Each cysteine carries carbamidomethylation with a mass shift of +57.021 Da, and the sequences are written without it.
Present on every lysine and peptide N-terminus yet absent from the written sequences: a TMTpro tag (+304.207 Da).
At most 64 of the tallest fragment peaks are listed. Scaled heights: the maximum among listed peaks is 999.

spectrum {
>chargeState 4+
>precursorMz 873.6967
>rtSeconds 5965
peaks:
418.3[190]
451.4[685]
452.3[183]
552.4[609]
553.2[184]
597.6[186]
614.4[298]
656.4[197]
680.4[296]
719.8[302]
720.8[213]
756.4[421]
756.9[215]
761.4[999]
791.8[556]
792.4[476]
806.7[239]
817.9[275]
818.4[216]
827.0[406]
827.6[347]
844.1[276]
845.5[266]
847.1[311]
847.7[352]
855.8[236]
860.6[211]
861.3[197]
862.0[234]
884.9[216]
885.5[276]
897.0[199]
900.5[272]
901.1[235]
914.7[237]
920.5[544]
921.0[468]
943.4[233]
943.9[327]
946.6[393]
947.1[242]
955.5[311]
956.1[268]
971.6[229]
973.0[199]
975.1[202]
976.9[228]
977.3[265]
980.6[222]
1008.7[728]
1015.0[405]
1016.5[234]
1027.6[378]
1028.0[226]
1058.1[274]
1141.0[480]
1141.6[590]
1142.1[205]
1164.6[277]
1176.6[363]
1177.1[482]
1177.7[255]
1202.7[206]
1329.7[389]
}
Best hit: NENCTLQFEAAWALTNIASGTSQQTK, probability 0.90
Elemental formula: C138[13C]14H241N37[15N]4O50S
Intensity explained: 25%
Backbone bonds with an ion: 9 of 25
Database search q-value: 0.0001
Measured neutral mass: 3490.758 Da
Residues the ladder does not order: N1-A11, W12-A13, N16-I17, S19-Q23
Marked peaks:
451.4: y1
552.4: y2
680.4: y3
827.0: y13^2+
955.5: y15^2+
920.5: b13^2+
977.3: b14^2+
1027.6: b15^2+
1141.6: b17^2+
1177.1: b18^2+
1164.6: b7 or y19^2+
452.3: y1 isotope
553.2: y2 isotope

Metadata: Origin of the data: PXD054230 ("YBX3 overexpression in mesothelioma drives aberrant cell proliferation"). Species of origin: Homo sapiens. OOPS (AGPC phase partition) interfaces and inputs solubilised in RapiGest, reduced, alkylated, trypsin digested, TMTpro labelled, high-pH reverse-phase fractionated; nano-LC C18 on Orbitrap Eclipse, DDA with TMT MS2/MS3. Sample conditions: material: cultured cells; mixed conditions: mesothelioma patient-derived cell lines 7T, 8T, 13T and healthy primary control cells. Digested with trypsin. The fragments were produced by CID. Fragment masses are of low resolution, good to about 0.5 m/z.